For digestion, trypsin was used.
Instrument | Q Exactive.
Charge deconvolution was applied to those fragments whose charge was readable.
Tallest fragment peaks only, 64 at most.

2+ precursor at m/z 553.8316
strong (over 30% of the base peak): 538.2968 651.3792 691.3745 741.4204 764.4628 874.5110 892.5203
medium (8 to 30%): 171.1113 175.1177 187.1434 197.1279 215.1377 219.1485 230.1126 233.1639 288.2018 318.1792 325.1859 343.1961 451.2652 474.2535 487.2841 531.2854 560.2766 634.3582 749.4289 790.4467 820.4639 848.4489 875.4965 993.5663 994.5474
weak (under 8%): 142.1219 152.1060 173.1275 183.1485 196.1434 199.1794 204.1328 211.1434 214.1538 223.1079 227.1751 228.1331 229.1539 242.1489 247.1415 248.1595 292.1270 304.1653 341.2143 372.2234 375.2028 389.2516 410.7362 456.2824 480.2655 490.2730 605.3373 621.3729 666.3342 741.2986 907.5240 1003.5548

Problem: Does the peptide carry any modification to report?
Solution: No.

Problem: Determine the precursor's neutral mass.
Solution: 1105.649 Da [(m/z − 1.00728) × 2].

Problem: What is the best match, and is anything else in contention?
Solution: LTQILSYLR (almost certain, 99%)

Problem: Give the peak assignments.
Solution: y5 (651.38) | y6 (764.46) | y7 (892.52) | y7-H2O (874.51) | y4 (538.30) | b3-H2O (325.19) | a2 (187.14) | b2-H2O (197.13) | b2 (215.14) | b3 (343.20) | y1 (175.12) | y8 (993.57) | int(TQ) (230.11) | y3 (451.27) | y2 (288.20) | y5-NH3 (634.36) | y7-NH3 (875.50) | int(QI-CO) (214.15) | int(IL) (227.18) | int(QI) (242.15) | int(IL-CO) (199.18) | b4 (456.28)

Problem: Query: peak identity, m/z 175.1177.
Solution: The annotation at m/z 175.1177 is y1, which stands for the last residue (R), charge 1+.

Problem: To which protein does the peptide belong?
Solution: Protein Red (IK, Q13123), residues 282 to 290.